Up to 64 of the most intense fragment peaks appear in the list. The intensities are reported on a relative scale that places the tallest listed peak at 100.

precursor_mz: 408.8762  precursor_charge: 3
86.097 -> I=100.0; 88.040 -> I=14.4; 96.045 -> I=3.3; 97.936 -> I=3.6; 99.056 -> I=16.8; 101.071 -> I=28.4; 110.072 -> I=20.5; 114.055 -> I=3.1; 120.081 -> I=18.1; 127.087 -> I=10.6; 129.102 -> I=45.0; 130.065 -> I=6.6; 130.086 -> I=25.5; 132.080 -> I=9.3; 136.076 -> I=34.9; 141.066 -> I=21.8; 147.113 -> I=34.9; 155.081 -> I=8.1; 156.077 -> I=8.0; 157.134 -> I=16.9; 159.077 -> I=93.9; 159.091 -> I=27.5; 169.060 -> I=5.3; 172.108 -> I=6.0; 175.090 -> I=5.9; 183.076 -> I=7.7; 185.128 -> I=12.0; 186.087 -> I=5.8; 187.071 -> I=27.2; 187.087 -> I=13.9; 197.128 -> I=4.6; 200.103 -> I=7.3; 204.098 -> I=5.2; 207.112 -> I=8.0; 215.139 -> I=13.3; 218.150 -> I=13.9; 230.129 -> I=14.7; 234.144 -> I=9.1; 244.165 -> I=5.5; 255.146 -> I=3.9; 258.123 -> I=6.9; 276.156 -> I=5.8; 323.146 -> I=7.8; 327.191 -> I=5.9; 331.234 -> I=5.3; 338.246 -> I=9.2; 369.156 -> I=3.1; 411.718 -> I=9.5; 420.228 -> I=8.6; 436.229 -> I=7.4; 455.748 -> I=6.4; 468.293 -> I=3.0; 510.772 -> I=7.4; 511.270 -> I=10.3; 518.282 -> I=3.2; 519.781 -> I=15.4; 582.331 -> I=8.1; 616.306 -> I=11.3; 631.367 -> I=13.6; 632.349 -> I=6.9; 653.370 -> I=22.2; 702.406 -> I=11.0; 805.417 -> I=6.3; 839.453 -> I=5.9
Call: DAQAWANHIAK - 99%
Formula: C54H81N17O16
Monoisotopic mass: 1223.6047 Da
Mass error: +1.7 ppm
Backbone bonds with an ion: 9 of 10
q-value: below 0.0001
Protein match: SCP domain-containing protein (NEMVEDRAFT_v1g214210, A7SLP0)
Position in protein: 32-42
Protein's organism: Nematostella vectensis
Stretches of unproven order: D1-A2
Identified fragments: L/I immonium at 86.097, a1 at 88.040, Q immonium at 101.071, H immonium at 110.072, y1-H2O at 129.102, y1-NH3 at 130.086, y1 at 147.113, internal-IA-CO at 157.134, a2 at 159.077, W immonium at 159.091, b2-H2O at 169.060, internal-AQ-CO at 172.108, internal-IA at 185.128, internal-AN at 186.087, b2 at 187.071, internal-AQ at 200.103, y2 at 218.150, internal-AW-CO at 230.129, internal-AW at 258.123, internal-ANH at 323.146, y6++ at 327.191, y3 at 331.234, y7-NH3++ at 411.718, y7++ at 420.228, internal-ANHI at 436.229, y8++ at 455.748, y4 at 468.293, y9++ at 519.781, y5 at 582.331, y6 at 653.370, y7 at 839.453

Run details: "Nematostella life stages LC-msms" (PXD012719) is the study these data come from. The analysed material came from Nematostella vectensis. Digest: trypsin. Instrument = Q Exactive; fragmentation = HCD.